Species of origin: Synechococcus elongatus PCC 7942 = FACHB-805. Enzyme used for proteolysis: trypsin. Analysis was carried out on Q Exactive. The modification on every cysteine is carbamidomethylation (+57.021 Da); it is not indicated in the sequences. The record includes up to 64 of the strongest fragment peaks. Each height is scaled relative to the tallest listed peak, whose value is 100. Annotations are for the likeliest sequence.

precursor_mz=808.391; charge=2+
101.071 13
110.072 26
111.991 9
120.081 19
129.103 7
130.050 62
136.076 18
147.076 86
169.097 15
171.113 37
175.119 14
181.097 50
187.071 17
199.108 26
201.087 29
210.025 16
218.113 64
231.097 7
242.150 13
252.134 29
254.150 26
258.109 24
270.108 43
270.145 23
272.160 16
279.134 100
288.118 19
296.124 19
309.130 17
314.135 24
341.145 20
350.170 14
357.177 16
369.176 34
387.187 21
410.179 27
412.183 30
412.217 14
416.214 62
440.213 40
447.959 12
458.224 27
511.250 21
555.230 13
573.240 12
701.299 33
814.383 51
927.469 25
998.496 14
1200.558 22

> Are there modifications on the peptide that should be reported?
No, nothing to report.

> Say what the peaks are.
y1 (147.076), y2 (218.113), y4 (416.214), b3 (309.130), b4 (410.179), b5 (573.240), b6 (701.299), b7 (814.383), b8 (927.469), b9 (998.496), b11 (1200.558), y1-NH3 (130.050), y2-NH3 (201.087), b5-H2O (555.230), int PT-CO (171.113), int PT-H2O (181.097), int PT (199.108), int QL (242.150), int PTA-H2O (252.134), int LAS-H2O (254.150), int PTA (270.145), int LAS (272.160), int DPT-H2O (296.124), int DPT (314.135), int LASD (387.187), Imm-Q (101.071), Imm-H (110.072), Imm-Y (136.076)

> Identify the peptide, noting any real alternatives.
NGHTYQLLASDPTAQ 99%

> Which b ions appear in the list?
b3, b4, b5, b6, b7, b8, b9 and b11.

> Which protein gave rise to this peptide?
Transcriptional regulator, XRE family with cupin sensor domain (Synpcc7942_2038, Q31LK1), residues 112 to 126.